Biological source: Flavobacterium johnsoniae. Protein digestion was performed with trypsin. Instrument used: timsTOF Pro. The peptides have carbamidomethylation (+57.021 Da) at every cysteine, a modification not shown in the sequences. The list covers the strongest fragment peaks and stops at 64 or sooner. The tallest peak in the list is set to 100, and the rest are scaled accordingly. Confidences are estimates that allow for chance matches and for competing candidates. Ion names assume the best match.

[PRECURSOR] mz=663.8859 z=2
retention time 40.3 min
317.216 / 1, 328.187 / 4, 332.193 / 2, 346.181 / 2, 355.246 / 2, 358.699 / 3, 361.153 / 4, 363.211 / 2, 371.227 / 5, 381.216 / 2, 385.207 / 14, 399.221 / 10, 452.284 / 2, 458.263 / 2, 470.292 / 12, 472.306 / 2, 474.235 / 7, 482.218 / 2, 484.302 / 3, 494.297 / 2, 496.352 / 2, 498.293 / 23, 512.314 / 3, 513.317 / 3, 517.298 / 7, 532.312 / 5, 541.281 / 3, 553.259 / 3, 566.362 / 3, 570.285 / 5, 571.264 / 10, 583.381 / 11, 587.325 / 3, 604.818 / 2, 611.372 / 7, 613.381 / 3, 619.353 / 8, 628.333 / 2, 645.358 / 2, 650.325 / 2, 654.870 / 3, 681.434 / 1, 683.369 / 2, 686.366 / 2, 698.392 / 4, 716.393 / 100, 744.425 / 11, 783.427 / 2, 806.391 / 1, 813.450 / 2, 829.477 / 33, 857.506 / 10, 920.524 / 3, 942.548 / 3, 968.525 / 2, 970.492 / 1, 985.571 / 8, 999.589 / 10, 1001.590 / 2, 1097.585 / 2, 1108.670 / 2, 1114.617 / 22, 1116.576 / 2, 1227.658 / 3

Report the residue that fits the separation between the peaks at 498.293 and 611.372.
The gap amounts to 113.079; the matching residue is leucine or isoleucine (L/I) at residue mass 113.084.

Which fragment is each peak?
{"y7": 716.393, "y8": 829.477, "b5": 498.293, "y11": 1114.617, "b4": 385.207, "a6": 583.381, "LDGL internal": 399.221, "y10": 999.589, "y6": 619.353, "b6": 611.372, "PSTVNA internal": 570.285, "y5": 532.312, "y7-H2O": 698.392, "b3": 328.187, "precursor-H2O^2": 654.870, "y9": 942.548, "y7^2": 358.699, "y3": 332.193, "y11-NH3": 1097.585}

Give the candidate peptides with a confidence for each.
- VLDGLLPSTVNAK (0.99)

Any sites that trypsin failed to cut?
Missed sites: 0.

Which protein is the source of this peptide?
Amidinotransferase (SAMN05444388_103355, A0A1M5L6I0), residues 31 to 43 (not unique: other genes encoding it, 1).